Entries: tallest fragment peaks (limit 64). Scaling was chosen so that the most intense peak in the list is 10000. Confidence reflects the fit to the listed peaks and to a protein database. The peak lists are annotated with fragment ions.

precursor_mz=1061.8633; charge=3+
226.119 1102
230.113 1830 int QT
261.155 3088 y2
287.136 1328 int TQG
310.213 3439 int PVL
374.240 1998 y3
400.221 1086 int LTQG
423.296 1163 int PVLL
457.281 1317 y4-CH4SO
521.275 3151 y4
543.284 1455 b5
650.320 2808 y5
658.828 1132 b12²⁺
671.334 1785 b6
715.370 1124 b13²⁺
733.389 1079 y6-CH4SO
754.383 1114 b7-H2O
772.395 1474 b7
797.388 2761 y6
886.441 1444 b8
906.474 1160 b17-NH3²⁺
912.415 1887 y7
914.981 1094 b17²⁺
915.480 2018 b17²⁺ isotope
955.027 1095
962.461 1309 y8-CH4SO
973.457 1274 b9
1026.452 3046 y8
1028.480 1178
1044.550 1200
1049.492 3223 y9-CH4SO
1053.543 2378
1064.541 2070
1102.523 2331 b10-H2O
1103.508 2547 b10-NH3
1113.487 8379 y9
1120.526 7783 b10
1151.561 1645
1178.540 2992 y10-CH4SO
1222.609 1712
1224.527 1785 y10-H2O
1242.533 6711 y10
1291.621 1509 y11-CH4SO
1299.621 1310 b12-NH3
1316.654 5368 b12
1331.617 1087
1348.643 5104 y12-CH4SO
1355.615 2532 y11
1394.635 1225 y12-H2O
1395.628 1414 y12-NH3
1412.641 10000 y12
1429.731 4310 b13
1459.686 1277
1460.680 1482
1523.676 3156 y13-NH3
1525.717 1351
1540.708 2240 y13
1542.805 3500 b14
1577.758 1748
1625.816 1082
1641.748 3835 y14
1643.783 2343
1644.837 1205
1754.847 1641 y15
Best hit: GKEDLQTNSFPVLLTQGLESNDFEM[Oxidation]LNK
Posterior probability: 99%
Modifications: oxidation on M25 | Calculated mass: 3182.5442 Da | Error: +7.5 ppm | Matched intensity: 84% | Bonds covered: 21 of 27 | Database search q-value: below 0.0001 | Organism: Homo sapiens | Measured neutral mass: 3182.568 Da

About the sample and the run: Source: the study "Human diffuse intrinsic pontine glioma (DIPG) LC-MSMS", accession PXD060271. Sample source (organism): Homo sapiens. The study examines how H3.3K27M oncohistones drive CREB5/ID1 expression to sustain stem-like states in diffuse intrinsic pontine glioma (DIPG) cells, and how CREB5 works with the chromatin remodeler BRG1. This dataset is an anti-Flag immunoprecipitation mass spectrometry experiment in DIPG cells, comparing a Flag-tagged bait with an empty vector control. enzyme=trypsin. The measurements used Q Exactive HF as the mass spectrometer and HCD for fragmentation.